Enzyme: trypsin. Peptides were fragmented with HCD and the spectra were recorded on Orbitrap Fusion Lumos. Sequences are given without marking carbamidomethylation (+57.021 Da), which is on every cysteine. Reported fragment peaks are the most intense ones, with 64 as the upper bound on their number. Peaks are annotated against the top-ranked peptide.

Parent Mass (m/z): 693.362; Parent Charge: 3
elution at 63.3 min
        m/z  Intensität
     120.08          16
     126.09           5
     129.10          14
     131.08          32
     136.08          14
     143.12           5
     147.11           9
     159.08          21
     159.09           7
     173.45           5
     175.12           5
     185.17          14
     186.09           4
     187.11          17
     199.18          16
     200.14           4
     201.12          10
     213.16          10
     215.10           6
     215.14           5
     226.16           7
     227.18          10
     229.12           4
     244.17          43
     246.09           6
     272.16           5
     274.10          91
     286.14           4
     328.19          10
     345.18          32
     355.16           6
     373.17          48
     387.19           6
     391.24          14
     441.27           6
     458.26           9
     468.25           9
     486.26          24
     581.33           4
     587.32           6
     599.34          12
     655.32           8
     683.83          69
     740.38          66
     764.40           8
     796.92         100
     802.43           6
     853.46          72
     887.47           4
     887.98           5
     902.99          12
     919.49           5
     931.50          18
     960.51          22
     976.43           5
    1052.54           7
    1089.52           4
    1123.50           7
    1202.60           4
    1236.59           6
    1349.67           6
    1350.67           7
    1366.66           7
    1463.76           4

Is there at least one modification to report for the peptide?
Modifications to report: none.

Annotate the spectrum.
y1 = 147.11, y2 = 244.17, y3 = 391.24, y6 = 764.40, y10++ = 655.32, y11 = 1366.66, y11++ = 683.83, y12++ = 740.38, y13++ = 796.92, y14++ = 853.46, y15++ = 902.99, y16++ = 960.51, b2 = 159.08, b3 = 274.10, b4 = 373.17, b5 = 486.26, b6 = 599.34, y1-H2O = 129.10, y2-H2O = 226.16, b4-H2O = 355.16, b5-H2O = 468.25, b6-H2O = 581.33, a2 = 131.08, a4 = 345.18, a5 = 458.26, internal VI-CO = 185.17, internal GQ = 186.09, internal DV-CO = 187.11, internal IL-CO = 199.18, internal VI = 213.16, internal DV = 215.10, internal IL = 227.18, internal ADV = 286.14, internal DVI = 328.19, internal DVIL = 441.27, F immonium = 120.08

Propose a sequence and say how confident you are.
SADVILIGQCTRPFEFPK - 0.99

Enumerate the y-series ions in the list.
y1, y2, y3, y6, y10, y11, y12, y13, y14, y15 and y16.

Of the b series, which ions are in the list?
b2, b3, b4, b5 and b6.

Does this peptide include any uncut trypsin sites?
None were missed.